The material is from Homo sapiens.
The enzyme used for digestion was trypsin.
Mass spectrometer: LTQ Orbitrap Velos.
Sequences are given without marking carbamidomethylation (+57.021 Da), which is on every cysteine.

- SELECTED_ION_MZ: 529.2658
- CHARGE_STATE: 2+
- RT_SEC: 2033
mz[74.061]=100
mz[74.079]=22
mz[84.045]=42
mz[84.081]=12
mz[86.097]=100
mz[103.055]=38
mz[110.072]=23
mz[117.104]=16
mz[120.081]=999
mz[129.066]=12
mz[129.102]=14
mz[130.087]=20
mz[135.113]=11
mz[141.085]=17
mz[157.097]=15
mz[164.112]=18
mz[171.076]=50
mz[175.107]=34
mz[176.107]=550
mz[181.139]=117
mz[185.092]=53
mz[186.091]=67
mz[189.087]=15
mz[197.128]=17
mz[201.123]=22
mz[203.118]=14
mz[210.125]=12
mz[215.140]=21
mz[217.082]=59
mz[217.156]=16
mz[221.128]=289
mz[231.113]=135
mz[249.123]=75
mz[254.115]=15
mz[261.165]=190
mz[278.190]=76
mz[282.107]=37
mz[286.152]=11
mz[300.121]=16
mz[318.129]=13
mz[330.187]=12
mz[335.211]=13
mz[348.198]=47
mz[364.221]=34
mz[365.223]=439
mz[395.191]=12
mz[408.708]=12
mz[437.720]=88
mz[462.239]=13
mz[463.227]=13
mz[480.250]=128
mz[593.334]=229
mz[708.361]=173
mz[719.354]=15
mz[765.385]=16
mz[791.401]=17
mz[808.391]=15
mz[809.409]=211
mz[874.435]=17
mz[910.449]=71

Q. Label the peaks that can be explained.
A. 181.139 (y1); 278.190 (y2); 365.223 (y3); 480.250 (y4); 593.334 (y5); 708.361 (y6); 809.409 (y7); 910.449 (y8); 249.123 (b2); 164.112 (y1-17); 261.165 (y2-17); 348.198 (y3-17); 462.239 (y4-18); 463.227 (y4-17); 791.401 (y7-18); 231.113 (b2-18); 221.128 (a2); 157.097 (internal SP-28); 185.092 (internal SP); 189.087 (internal TD-28); 217.082 (internal TD); 282.107 (internal DSP-18); 300.121 (internal DSP); 318.129 (internal TTD); 74.061 (immonium T); 86.097 (immonium L/I); 120.081 (immonium F)

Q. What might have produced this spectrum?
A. FTTDLDSPR[Label:13C(6)]
Probability correct: 99%